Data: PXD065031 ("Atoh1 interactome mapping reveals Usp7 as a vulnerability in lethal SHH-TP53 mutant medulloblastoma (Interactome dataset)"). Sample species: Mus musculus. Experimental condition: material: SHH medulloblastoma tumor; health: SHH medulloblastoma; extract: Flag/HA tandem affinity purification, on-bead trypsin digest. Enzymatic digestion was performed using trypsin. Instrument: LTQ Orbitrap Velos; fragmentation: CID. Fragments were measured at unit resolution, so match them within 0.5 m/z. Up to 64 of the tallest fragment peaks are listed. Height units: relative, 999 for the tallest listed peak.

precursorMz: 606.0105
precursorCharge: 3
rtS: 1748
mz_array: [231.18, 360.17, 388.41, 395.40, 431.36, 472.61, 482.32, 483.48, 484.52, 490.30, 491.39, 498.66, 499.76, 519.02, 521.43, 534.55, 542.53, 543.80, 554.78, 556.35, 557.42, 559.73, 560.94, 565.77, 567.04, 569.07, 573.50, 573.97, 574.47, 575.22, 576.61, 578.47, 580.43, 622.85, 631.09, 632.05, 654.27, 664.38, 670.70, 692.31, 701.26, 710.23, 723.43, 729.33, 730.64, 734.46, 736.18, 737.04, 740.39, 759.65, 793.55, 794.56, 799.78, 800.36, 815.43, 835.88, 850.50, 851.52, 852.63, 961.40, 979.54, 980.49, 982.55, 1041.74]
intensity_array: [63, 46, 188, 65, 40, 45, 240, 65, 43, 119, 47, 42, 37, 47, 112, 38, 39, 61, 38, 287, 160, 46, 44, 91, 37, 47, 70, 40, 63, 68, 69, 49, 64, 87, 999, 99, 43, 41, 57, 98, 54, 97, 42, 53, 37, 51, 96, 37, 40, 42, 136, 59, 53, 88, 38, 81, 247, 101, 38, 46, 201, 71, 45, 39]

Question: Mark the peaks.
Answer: {"556.35": "y5", "1041.74": "y10", "521.43": "y10(2+)", "388.41": "b6(2+)", "961.40": "b8", "573.50": "b10(2+)", "631.09": "b11(2+)", "736.18": "b13(2+)", "800.36": "b14(2+)", "835.88": "b15(2+)"}

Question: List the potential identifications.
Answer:
1. RRPLHDSVALDPLQAK (prob. 99%)

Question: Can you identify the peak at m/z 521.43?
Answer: The peak at m/z 521.43 comes from y10(2+), that is, the last 10 residues (SVALDPLQAK), charge 2+.

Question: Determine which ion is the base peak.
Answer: m/z 631.09 corresponds to b11(2+), i.e. the first 11 residues (RRPLHDSVALD), charge 2+.